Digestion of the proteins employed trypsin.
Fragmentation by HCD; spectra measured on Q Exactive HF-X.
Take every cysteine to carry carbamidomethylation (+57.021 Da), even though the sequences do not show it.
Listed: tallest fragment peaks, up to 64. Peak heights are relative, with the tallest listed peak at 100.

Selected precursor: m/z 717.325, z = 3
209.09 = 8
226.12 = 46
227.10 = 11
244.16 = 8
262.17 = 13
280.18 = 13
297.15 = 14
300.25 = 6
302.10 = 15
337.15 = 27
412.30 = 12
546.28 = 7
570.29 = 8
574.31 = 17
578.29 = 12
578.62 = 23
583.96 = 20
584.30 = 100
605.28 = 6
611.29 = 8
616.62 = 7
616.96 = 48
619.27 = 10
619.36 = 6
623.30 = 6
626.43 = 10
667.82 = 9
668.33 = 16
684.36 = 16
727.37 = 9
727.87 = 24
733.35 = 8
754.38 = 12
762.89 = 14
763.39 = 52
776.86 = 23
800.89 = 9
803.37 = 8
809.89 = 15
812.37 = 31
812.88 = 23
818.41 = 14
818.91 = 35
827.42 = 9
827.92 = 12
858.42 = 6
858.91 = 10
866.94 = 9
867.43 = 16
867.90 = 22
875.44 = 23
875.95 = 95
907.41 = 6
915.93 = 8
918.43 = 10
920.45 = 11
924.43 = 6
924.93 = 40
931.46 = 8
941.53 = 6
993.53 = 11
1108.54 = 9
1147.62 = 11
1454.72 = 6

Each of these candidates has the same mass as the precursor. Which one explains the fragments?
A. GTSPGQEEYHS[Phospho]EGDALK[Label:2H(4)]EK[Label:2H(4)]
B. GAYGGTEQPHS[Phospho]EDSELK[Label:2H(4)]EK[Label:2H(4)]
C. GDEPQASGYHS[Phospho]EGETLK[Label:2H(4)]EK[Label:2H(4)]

Option C: GDEPQASGYHS[Phospho]EGETLK[Label:2H(4)]EK[Label:2H(4)]. Looking at matched b and y ions, we get 2 for A, 2 for B and 11 for C.

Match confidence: 0.98
What each peak is:
y2	280.18
y3	412.30
y5	626.43
y8	941.53
y9	1108.54
y10(2+)	623.30
y12(2+)	733.35
y13(2+)	776.86
y14(2+)	812.37
y16(2+)	924.93
y16(3+)	616.96
b3	302.10
y2-H2O	262.17
y10-H3PO4	1147.62
y10-H3PO4(2+)	574.31
y12-H3PO4(2+)	684.36
y13-H3PO4	1454.72
y13-H3PO4(2+)	727.87
y14-H3PO4(2+)	763.39
y14-H2O(2+)	803.37
y15-H3PO4(2+)	827.42
y15-NH3(2+)	867.90
y16-H3PO4(2+)	875.95
y16-H2O(2+)	915.93
internal EP-H2O	209.09
internal PQ	226.12
internal EP	227.10
internal PQA	297.15
y15-H3PO4(2+) iso1	827.92